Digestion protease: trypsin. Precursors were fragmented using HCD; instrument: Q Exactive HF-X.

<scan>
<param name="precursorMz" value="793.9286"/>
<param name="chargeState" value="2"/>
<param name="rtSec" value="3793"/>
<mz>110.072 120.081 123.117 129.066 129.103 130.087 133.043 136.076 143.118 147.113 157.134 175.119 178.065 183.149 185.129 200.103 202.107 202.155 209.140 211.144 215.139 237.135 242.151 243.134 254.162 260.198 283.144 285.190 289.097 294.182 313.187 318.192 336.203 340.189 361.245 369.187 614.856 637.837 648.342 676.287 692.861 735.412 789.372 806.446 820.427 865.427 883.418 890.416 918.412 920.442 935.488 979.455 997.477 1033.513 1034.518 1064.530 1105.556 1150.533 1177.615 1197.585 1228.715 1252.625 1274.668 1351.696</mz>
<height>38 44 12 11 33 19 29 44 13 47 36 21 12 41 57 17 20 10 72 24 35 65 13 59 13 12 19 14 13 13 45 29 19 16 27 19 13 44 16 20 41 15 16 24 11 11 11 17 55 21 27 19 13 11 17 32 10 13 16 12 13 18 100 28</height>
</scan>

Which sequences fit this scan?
{"LAQPLEEAC[Carbamidomethyl]TITIK": "99%"}

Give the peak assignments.
* 147.113 = y1
* 260.198 = y2
* 361.245 = y3
* 735.412 = y6
* 806.446 = y7
* 935.488 = y8
* 1064.530 = y9
* 1177.615 = y10
* 1274.668 = y11
* 637.837 = y11²⁺
* 185.129 = b2
* 313.187 = b3
* 129.103 = y1-H2O
* 130.087 = y1-NH3
* 692.861 = y12-H2O²⁺
* 157.134 = a2
* 285.190 = a3
* 340.189 = int. PLE
* 133.043 = imm C(cam)